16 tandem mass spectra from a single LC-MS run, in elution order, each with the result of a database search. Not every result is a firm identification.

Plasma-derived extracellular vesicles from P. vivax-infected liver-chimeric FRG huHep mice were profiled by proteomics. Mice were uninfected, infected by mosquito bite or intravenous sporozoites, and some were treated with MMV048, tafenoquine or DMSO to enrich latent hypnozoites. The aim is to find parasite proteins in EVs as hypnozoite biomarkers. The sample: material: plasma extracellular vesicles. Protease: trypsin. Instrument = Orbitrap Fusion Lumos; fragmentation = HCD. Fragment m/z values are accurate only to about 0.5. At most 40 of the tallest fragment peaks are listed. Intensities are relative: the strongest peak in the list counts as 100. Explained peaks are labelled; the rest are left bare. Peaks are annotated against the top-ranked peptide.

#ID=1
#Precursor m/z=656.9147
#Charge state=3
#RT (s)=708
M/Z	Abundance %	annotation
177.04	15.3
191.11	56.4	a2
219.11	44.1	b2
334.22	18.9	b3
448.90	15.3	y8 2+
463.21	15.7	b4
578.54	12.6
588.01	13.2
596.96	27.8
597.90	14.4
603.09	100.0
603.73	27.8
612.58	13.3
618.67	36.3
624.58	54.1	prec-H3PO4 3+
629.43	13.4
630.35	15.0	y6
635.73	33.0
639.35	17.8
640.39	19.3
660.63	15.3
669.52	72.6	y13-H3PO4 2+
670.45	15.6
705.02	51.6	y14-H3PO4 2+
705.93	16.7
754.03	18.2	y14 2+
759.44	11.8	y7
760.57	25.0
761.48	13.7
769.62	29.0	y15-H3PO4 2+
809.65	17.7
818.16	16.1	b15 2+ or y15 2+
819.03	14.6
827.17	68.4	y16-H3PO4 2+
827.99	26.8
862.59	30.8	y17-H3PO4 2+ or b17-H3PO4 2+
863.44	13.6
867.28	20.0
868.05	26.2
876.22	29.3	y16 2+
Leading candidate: M[Oxidation]ADEAGS[Phospho]EADHEGTHSTK (0.70); else M[Oxidation]ADEAGSEADHEGTHS[Phospho]TK (0.10)
The peaks do not settle the modification site.

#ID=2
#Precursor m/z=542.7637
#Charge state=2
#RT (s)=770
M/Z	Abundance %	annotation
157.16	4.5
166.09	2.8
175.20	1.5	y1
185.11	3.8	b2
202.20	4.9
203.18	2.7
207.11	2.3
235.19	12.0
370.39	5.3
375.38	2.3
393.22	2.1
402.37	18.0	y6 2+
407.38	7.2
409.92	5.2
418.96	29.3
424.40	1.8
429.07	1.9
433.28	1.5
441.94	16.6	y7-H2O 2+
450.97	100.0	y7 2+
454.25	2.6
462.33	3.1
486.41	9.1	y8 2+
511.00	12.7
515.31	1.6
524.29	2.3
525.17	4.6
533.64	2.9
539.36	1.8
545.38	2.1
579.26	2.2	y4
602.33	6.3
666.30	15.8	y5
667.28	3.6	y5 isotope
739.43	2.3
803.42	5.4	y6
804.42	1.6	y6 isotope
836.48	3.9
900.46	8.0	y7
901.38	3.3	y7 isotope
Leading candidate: LAPHSEQM[Oxidation]R (0.99)
Modifications: oxidation on M8; Monoisotopic mass: 1083.5131 Da

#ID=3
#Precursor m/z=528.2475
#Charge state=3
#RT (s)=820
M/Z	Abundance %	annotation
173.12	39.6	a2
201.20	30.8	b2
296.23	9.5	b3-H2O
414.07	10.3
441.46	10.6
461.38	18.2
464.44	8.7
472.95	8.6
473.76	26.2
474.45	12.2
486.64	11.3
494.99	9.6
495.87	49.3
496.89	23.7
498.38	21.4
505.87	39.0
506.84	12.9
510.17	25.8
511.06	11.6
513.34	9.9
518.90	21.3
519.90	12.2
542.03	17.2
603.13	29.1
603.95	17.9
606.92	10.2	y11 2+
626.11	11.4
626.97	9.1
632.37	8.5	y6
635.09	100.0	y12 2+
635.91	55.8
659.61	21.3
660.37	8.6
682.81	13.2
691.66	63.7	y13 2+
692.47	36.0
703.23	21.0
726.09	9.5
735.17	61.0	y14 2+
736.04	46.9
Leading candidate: LSIGEGQ[Deamidated]QHHM[Oxidation]GGSK (0.50); else LSIGEGQQ[Deamidated]HHM[Oxidation]GGSK (0.45)
The peaks do not settle the modification site.

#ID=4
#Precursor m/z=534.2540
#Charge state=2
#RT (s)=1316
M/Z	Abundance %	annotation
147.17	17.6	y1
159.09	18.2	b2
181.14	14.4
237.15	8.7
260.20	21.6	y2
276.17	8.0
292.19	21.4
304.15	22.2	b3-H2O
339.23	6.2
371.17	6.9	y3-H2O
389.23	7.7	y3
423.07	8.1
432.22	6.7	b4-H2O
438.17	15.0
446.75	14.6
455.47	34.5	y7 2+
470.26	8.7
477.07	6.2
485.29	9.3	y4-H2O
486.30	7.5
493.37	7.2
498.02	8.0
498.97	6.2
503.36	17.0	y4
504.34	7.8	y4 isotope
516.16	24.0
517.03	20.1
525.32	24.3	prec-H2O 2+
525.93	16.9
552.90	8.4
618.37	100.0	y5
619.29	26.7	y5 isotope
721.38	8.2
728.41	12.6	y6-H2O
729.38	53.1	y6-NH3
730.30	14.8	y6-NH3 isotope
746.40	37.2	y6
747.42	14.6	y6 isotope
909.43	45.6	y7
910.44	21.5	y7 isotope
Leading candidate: GTYQN[Deamidated]NELK (0.75); else GTYQNN[Deamidated]ELK (0.20)
The peaks do not settle the modification site.

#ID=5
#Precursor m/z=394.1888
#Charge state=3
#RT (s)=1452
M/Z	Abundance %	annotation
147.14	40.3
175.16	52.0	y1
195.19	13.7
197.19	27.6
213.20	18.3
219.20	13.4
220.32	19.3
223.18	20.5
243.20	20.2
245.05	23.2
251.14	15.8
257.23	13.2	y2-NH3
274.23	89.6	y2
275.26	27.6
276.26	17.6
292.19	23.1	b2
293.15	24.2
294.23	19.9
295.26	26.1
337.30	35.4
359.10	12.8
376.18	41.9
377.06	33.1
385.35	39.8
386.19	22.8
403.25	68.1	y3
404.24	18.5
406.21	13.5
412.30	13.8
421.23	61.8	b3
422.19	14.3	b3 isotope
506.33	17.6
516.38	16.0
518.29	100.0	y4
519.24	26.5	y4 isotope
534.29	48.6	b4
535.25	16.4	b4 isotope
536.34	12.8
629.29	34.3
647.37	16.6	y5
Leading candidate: KM[Dioxidation]ELEDEVR (0.75)

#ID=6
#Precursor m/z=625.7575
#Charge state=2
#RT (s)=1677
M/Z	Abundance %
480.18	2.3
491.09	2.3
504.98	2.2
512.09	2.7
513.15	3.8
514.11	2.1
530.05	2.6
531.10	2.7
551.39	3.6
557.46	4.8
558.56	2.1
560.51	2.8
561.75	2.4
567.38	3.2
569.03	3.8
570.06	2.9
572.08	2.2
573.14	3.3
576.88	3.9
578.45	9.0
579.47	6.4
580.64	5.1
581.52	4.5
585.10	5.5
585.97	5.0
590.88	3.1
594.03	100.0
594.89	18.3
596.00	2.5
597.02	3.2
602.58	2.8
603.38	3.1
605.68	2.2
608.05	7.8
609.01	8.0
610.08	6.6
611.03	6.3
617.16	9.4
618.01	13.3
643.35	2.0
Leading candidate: no reliable match

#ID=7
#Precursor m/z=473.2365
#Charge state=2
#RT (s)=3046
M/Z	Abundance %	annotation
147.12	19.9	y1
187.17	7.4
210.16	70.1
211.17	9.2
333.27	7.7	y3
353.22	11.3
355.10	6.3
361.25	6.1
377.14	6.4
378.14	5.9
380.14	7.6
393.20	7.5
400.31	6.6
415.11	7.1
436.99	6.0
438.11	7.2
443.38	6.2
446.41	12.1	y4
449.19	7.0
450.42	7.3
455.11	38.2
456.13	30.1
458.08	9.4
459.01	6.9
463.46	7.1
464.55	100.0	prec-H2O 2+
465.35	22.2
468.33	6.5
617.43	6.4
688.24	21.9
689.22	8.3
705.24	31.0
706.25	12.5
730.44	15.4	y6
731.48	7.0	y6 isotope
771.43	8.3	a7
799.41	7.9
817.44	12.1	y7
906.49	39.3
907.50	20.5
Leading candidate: QSFDLSVK plus a sodium ion in place of a proton (+21.982 Da), site not determined (0.90)

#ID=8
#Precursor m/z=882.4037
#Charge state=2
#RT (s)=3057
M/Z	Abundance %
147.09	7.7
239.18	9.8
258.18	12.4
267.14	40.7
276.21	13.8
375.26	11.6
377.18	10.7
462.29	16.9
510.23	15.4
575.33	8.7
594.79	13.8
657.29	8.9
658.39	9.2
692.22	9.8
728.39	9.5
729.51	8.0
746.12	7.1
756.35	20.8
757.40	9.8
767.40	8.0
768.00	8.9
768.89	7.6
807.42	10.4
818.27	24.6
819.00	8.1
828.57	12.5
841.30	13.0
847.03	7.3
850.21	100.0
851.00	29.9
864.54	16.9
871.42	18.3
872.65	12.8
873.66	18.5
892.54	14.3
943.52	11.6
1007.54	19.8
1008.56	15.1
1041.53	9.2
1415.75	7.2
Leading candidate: not identified

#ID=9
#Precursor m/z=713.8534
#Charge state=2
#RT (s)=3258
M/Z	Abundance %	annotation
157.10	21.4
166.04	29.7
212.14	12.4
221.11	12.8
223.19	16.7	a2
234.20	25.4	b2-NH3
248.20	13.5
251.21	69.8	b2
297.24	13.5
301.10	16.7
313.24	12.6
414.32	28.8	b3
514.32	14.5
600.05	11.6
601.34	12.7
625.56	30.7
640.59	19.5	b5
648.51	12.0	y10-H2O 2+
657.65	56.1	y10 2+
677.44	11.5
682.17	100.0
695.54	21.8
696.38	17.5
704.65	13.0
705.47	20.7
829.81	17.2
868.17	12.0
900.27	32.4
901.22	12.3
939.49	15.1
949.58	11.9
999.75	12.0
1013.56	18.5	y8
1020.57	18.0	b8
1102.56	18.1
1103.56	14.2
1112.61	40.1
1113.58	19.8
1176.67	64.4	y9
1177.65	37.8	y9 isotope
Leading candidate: IHYLLNEDIM[Oxidation]K with a sodium ion in place of a proton (+21.982 Da) (unlocalised) (0.90)

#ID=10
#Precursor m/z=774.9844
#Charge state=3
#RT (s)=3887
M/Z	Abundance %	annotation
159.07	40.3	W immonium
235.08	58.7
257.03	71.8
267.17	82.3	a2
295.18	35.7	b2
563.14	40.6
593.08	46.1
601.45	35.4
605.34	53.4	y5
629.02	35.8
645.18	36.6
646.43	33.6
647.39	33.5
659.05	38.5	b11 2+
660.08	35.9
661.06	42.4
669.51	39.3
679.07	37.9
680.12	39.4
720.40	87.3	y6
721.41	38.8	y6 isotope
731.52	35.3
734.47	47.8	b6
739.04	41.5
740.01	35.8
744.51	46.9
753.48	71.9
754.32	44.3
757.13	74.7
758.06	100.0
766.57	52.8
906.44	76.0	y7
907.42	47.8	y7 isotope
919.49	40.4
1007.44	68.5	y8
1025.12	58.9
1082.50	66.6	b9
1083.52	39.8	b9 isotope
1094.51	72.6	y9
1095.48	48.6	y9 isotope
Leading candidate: FFTSHNGM[Dioxidation]QFSTWDNDNDK (0.85)
Modifications: dioxidation on M8; Monoisotopic mass: 2321.9284 Da

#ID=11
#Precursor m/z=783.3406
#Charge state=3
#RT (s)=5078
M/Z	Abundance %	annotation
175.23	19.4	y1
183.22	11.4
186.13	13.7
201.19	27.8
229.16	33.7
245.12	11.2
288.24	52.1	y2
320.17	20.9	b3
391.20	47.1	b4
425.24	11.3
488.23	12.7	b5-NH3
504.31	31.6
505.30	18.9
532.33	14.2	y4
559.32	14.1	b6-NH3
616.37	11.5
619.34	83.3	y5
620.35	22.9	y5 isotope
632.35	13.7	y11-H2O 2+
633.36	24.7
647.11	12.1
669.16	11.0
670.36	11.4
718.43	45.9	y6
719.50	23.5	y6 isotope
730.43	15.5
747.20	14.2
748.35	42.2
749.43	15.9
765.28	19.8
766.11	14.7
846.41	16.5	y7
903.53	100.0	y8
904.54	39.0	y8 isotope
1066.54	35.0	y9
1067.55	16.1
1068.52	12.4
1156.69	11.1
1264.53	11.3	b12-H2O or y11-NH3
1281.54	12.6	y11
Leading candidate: GDFANANN[Deamidated]FDNTYGQVSEDLR (0.40); else GDFANAN[Deamidated]NFDNTYGQVSEDLR (0.40); else GDFANANNFDN[Deamidated]TYGQVSEDLR (0.05)
The peaks do not settle the modification site.

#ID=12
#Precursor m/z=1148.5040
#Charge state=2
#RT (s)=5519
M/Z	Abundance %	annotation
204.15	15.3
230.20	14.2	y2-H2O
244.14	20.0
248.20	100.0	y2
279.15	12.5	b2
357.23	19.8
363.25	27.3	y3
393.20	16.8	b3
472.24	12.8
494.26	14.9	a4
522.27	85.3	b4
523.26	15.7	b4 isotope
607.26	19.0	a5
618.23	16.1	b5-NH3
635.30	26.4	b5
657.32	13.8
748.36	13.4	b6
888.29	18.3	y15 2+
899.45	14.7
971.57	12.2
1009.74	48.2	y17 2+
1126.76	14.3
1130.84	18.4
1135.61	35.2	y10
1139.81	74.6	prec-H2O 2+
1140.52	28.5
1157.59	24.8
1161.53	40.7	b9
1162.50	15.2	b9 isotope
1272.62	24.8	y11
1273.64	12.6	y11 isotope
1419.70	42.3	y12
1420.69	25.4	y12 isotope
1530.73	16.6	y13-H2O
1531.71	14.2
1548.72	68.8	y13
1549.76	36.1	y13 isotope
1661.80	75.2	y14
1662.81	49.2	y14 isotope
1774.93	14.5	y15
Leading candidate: YDNEIIEFDWNTGTNVDTK with a sodium ion in place of a proton (+21.982 Da); the site is not settled (0.90)

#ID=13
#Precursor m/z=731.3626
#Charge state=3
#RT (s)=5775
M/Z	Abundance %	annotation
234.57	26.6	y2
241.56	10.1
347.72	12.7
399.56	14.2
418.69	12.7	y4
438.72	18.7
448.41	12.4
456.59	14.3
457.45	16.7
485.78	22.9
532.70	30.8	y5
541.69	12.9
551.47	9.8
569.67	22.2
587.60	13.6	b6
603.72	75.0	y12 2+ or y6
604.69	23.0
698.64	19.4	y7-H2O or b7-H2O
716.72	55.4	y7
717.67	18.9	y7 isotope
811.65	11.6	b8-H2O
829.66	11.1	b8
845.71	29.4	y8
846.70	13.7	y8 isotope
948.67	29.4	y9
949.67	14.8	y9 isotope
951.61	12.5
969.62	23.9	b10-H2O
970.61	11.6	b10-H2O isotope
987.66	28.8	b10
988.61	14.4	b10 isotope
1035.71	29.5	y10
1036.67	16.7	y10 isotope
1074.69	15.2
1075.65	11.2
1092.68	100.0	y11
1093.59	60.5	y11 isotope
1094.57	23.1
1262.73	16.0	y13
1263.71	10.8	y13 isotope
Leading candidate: EEGTGIELTGIGSCEIANALSK (0.90)

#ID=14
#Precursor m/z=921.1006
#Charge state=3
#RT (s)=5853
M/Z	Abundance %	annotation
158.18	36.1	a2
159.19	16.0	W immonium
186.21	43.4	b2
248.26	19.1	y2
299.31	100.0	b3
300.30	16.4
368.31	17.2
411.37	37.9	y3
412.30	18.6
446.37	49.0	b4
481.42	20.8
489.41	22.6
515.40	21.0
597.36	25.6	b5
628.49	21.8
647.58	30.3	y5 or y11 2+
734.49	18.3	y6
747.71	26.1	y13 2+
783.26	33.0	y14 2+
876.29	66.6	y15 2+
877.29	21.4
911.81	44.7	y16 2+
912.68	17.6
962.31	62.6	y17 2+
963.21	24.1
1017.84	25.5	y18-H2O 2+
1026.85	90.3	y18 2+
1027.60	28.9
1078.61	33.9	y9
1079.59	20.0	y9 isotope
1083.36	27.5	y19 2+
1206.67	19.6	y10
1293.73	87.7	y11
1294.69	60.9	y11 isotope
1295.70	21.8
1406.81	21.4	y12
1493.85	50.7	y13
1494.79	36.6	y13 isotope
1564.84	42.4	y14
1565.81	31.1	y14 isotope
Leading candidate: NALFC[+47.9847]LETAWASISQSQESHVYTK (0.40)

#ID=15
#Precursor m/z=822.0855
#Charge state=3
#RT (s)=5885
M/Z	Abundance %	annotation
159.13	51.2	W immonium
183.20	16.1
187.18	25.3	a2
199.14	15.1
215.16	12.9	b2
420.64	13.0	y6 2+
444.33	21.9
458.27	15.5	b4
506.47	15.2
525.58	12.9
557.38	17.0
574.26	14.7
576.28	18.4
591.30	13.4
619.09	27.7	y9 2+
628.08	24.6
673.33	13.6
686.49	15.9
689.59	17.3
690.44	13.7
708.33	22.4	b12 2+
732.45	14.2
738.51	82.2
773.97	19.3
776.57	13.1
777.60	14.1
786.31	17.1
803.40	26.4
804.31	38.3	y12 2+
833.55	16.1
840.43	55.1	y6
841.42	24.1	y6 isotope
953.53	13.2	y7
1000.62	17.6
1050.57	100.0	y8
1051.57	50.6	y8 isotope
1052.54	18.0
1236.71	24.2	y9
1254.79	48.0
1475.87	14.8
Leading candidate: TIDQILSSELQWPLPEM[Dioxidation]YLR (0.40)

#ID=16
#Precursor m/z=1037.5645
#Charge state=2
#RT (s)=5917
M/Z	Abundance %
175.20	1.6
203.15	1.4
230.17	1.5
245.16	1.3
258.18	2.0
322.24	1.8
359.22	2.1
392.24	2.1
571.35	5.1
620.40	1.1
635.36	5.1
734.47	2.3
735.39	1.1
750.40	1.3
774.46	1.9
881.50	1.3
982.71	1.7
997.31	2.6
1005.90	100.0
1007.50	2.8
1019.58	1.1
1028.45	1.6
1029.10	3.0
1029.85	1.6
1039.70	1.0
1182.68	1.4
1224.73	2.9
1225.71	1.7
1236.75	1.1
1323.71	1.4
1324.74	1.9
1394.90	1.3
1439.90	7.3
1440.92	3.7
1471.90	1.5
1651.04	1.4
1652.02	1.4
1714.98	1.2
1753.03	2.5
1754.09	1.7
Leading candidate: unidentified